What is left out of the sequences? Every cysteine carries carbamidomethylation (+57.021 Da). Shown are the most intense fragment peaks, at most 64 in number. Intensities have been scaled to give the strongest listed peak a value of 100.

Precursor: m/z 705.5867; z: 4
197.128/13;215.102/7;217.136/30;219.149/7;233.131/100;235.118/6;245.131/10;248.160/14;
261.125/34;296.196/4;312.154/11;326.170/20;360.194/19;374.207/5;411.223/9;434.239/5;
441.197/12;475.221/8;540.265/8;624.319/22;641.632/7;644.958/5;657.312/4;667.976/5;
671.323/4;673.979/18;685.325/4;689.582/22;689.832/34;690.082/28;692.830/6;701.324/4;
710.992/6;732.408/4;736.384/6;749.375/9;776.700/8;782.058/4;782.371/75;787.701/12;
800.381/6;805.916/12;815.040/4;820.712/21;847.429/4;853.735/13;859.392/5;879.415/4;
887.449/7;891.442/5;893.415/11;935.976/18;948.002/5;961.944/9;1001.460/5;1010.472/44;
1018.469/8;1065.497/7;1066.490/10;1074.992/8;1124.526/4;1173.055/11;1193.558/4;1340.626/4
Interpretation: M[Oxidation]IVDPVEPHGEMKFQW[Dioxidation]DLNAWTK [90%]
Mods: oxidation on M1 and dioxidation on W16 | Molecular formula: C127H187N31O38S2 | Calculated mass: 2818.3095 Da | Mass error: +2.9 ppm | Share of listed intensity explained: 73% | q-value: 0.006 | Protein match: Transcription intermediary factor 1-beta (TRIM28, Q13263) | Observed mass: 2818.318 Da
Matched peaks: 248.16 -> y2, 434.24 -> y3, 732.41 -> y6, 847.43 -> y7, 1065.50 -> y8, 1193.56 -> y9, 1340.63 -> y10, 893.42 -> y14(2+), 961.94 -> y15(2+), 641.63 -> y15(3+), 1010.47 -> y16(2+), 673.98 -> y16(3+), 1074.99 -> y17(2+), 1124.53 -> y18(2+), 1173.06 -> y19(2+), 782.37 -> y19(3+), 820.71 -> y20(3+), 853.74 -> y21(3+), 261.13 -> b2, 360.19 -> b3, 475.22 -> b4, 800.38 -> b7, 1001.46 -> y16-H2O(2+), 197.13 -> b2-CH4SO, 296.20 -> b3-CH4SO, 411.22 -> b4-CH4SO, 736.38 -> b7-CH4SO, 233.13 -> a2, 689.58 -> prec-CH4SO(4+), 701.32 -> prec-NH3(4+), 215.10 -> internal VD, 235.12 -> internal PH, 312.15 -> internal VDP, 326.17 -> internal PVE, 441.20 -> internal DPVE, 689.83 -> prec-CH4SO(4+)+i, 690.08 -> prec-CH4SO(4+)+2i

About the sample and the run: This one is from Homo sapiens. The sample: strain: HEK293T; material: cells; genotype: FLAG-KAP1 overexpression. Enzymatic digestion was performed using trypsin. Instrument = Q Exactive; fragmentation = HCD.